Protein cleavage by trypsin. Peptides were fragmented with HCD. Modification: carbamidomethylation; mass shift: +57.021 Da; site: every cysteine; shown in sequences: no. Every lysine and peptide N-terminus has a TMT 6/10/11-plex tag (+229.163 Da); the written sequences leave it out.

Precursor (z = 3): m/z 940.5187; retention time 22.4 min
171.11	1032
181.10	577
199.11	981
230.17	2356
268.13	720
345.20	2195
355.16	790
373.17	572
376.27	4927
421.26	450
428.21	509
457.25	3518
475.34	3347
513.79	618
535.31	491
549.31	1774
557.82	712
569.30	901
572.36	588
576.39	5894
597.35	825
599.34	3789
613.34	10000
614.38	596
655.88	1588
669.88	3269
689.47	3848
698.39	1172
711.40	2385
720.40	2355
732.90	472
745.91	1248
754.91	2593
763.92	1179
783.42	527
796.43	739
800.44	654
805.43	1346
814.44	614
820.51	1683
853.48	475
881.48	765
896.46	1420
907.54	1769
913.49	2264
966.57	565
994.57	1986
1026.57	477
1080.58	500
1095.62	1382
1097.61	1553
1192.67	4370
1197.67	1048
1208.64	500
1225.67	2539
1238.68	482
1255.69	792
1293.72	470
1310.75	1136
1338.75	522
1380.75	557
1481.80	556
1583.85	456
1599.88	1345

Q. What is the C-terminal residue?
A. Lysine, i.e. K.

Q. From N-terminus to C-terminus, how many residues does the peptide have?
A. Number of residues: 22.

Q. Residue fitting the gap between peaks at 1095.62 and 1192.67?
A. Here the gap is 97.05, a match for proline (P) with its residue mass of 97.05.

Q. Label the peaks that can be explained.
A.
mz,ion
171.11,internal TP-CO
181.10,internal TP-H2O
199.11,internal TP
230.17,tag ion
345.20,b_1
373.17,internal PTSS
376.27,y_1
428.21,internal DIAQ
457.25,b_6++
475.34,y_2
513.79,b_7++
549.31,b_8++
576.39,y_3
597.35,b_3-NH3
613.34,b_9++
614.38,b_3
669.88,b_10++
689.47,y_4
711.40,b_11-H2O++
720.40,b_11++
754.91,b_12-H2O++
763.92,b_12++
805.43,b_13-H2O++
814.44,b_13++
820.51,y_5
896.46,b_6-NH3
907.54,y_6
913.49,b_6
994.57,y_7
1026.57,b_7
1080.58,b_8-NH3
1095.62,y_8
1097.61,b_8
1192.67,y_9
1197.67,a_9
1208.64,b_9-NH3
1225.67,b_9
1293.72,y_10
1310.75,a_10
1338.75,b_10
1380.75,y_11
1481.80,y_12

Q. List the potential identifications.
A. DIRPSDIAQITSTPTSSMLTVK
Confidence: firm

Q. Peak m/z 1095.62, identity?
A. Peak at m/z 1095.62, assigned y_8: the last 8 residues (TSSMLTVK), charge 1+.

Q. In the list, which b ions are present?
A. b1, b3, b6, b7, b8, b9, b10, b11, b12 and b13.

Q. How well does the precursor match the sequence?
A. Error in ppm: -6.1 (calculated m/z 940.5245).

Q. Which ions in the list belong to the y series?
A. y1, y2, y3, y4, y5, y6, y7, y8, y9, y10, y11 and y12.